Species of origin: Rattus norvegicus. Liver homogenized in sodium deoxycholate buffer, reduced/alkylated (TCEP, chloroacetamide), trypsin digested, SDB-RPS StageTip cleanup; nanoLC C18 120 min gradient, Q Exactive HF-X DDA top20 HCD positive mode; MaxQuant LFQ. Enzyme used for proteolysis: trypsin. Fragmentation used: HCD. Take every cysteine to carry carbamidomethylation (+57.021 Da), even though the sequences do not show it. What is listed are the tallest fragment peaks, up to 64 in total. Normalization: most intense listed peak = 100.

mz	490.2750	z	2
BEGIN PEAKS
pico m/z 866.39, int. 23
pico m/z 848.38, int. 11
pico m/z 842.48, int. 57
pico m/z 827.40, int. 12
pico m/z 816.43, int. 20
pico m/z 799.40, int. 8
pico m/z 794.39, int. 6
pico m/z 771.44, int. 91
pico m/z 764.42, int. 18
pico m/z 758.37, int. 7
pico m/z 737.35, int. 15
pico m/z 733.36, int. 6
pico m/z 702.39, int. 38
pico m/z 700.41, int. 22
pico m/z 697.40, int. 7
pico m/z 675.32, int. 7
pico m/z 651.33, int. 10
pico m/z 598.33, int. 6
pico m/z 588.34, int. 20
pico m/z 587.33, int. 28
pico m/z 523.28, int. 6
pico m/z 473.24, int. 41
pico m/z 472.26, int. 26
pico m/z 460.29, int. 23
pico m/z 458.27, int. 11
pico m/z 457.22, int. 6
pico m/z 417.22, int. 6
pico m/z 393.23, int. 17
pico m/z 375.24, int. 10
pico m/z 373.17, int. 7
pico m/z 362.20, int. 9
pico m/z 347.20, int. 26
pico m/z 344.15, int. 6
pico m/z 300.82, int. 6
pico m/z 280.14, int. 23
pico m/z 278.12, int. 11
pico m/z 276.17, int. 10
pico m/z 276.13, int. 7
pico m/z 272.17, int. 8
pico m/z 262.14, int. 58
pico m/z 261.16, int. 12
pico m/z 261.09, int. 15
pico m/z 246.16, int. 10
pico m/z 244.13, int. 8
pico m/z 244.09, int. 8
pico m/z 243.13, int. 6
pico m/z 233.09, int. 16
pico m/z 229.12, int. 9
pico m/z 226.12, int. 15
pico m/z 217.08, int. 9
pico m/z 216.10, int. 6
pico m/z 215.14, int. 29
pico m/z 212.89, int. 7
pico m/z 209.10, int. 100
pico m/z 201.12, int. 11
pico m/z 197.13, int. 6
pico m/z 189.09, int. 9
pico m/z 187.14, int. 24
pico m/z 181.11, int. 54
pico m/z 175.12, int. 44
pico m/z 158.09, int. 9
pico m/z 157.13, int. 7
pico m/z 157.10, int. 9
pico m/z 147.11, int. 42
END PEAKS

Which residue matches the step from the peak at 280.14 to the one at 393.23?
The residue mass of leucine or isoleucine (L/I) is 113.08, which matches the gap of 113.09.

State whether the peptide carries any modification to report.
No, none to report.

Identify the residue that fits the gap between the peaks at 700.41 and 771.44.
gap=71.03; residue=alanine (A); residue mass=71.04

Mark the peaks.
175.12 -> y1 +R, 417.22 -> y4 +GGQ, 587.33 -> y6 +LG, 700.41 -> y7 +L, 771.44 -> y8 +A, 842.48 -> y9 +A, 209.10 -> b2 +HA, 280.14 -> b3 +A, 393.23 -> b4 +L, 158.09 -> y1-NH3, 457.22 -> y5-NH3, 181.11 -> a2

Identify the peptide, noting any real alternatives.
HAALLGGGQR
Confidence: 99%
Probably mixed in: YNNQLATR/2 at m/z 490.25, with 276.17 -> y2, 278.12 -> b2, 347.20 -> y3, 460.29 -> y4, 702.39 -> y6, 816.43 -> y7